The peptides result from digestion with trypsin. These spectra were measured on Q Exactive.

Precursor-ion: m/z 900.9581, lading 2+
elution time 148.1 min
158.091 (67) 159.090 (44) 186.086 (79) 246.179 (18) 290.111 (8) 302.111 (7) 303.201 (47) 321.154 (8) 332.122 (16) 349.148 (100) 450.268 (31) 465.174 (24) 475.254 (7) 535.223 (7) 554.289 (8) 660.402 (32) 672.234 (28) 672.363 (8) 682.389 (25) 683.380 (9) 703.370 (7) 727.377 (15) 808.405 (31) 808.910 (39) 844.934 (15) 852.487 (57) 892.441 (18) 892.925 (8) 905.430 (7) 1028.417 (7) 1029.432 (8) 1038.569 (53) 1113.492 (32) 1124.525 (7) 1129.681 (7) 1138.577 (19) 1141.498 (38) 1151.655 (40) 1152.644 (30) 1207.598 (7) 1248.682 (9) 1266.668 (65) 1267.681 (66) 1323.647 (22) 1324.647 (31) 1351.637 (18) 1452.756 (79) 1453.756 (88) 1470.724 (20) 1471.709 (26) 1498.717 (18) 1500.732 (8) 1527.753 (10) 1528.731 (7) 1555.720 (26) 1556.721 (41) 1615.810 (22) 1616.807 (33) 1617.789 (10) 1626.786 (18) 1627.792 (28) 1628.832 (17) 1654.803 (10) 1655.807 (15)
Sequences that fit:
1. NAYWDLWGLPLFGVK with a sodium ion in place of a proton (+21.982 Da) (unlocalised) (confidence 90%)
Observed mass: 1799.902 Da
Ion assignments:
a2: 158.09
imm W: 159.09
b2: 186.09
y2: 246.18
y3: 303.20
a3: 321.15
b3-NH3: 332.12
b3: 349.15
y4: 450.27
b4: 535.22
y6: 660.40
b5: 672.23
y13^2: 808.41
y13^2 13C: 808.91
precursor-NH3^2: 892.44
b8: 1028.42
y10: 1129.68
b9: 1141.50
y11-H2O: 1248.68
y11: 1266.67
y11 13C: 1267.68
a11: 1323.65
a11 13C: 1324.65
b11: 1351.64
y12: 1452.76
y12 13C: 1453.76
b12: 1498.72
b13: 1555.72
b13 13C: 1556.72
y13: 1615.81
y13 13C: 1616.81
a14: 1626.79
a14 13C: 1627.79
b14: 1654.80
b14 13C: 1655.81